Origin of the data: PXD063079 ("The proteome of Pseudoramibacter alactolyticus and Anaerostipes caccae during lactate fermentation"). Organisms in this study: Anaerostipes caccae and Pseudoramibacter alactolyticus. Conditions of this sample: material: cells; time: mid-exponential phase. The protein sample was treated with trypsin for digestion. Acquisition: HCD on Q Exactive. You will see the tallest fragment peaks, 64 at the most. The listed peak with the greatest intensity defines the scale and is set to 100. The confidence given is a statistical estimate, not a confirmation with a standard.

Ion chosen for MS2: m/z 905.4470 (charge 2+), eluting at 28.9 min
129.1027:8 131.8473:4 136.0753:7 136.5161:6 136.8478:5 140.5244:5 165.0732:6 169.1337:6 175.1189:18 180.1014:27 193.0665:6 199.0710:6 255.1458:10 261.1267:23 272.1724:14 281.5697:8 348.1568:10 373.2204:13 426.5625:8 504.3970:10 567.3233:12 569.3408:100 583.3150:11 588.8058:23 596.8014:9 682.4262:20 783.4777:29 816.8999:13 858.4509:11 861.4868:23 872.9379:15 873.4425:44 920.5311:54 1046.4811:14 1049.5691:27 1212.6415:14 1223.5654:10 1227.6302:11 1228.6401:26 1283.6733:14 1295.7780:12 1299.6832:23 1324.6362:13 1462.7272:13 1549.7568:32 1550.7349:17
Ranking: no peptide assigned
Neutral mass: 1808.879 Da